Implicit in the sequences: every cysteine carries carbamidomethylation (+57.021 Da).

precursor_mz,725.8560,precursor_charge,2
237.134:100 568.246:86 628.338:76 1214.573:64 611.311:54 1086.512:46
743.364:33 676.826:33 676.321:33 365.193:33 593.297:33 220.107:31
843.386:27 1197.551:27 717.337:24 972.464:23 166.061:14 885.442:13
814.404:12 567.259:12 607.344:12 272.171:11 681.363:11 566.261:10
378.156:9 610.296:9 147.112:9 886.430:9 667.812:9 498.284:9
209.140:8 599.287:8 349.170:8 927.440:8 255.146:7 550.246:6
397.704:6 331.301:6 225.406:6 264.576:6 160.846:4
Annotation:
209.140 → a2
237.134 → b2
255.146 → y2-NH3
272.171 → y2
365.193 → b3
566.261 → b5
611.311 → y6-NH3
628.338 → y6
667.812 → y13-NH3++
676.321 → y13++
676.826 → y13++ isotope
717.337 → prec-NH3++
743.364 → y7
814.404 → y8
885.442 → y9
972.464 → y10
1086.512 → y11
1197.551 → y12-NH3
1214.573 → y12
Interpretation: VHQNSAAN(deam)GGELPR
Confidence in the match: 99%
Mods: deamidation on N8
Elemental formula: C59H95N21O22
Error: +1.0 ppm
Matched intensity: 65%
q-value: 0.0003
Neutral mass: 1449.697 Da

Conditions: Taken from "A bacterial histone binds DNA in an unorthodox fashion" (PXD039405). Sample details: organism: Bdellovibrio bacteriovorus; material: cells; extract: whole cell extract; method: Q Exactive, HCD, 120 min gradient. The proteins had been digested by trypsin. How were the ions fragmented? By HCD.